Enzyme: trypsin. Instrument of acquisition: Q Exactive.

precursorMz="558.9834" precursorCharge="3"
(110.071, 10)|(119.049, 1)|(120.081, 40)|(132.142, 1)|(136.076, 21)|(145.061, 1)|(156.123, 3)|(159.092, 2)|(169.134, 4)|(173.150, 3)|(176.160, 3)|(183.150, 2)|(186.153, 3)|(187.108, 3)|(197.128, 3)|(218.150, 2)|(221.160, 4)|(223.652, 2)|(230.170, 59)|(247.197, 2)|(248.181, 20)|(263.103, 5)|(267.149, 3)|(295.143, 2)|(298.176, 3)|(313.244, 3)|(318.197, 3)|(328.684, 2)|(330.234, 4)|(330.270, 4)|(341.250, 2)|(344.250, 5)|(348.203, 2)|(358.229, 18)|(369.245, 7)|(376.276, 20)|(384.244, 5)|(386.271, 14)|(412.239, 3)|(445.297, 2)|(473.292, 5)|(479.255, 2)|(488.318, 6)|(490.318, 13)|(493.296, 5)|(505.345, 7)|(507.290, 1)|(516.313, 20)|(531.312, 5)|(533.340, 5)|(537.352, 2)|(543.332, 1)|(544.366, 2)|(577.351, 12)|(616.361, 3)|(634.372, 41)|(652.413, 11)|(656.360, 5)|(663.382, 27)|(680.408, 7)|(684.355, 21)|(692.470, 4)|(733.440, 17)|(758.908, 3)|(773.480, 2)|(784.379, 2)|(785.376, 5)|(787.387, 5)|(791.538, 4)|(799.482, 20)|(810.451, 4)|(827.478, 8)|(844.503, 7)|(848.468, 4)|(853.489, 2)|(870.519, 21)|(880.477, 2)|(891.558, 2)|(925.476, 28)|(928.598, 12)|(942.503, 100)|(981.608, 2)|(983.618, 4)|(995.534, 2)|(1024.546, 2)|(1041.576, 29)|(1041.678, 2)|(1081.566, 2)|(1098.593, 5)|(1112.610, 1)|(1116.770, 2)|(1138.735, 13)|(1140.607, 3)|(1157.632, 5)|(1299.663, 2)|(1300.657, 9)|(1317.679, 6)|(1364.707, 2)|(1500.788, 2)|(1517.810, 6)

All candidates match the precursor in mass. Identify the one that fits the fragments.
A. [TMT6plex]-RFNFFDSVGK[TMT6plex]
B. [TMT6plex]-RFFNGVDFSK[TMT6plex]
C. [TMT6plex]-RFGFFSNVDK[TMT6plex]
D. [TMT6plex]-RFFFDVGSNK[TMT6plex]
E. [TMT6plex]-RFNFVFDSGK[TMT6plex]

D
Count the b and y ions that match: 4 for A, 6 for B, 4 for C, 15 for D and 4 for E.

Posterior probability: 99%
Ion assignments:
| m/z | ion |
|---|---|
| 120.081 | immonium F |
| 145.061 | internal-GS |
| 230.170 | whole tag |
| 263.103 | internal-FD |
| 267.149 | internal-FF-CO |
| 295.143 | internal-FF |
| 376.276 | y1+ |
| 386.271 | b1+ |
| 473.292 | y2-NH3+ |
| 490.318 | y2+ |
| 505.345 | a2+ |
| 516.313 | b2-NH3+ |
| 533.340 | b2+ |
| 577.351 | y3+ |
| 616.361 | y4-H2O+ |
| 634.372 | y4+ |
| 652.413 | a3+ |
| 663.382 | b3-NH3+ |
| 680.408 | b3+ |
| 733.440 | y5+ |
| 799.482 | a4+ |
| 810.451 | b4-NH3+ |
| 827.478 | b4+ |
| 848.468 | y6+ |
| 925.476 | b5-NH3+ |
| 942.503 | b5+ |
| 995.534 | y7+ |
| 1024.546 | b6-NH3+ |
| 1041.576 | b6+ |
| 1081.566 | b7-NH3+ |
| 1098.593 | b7+ |
| 1299.663 | b9+ |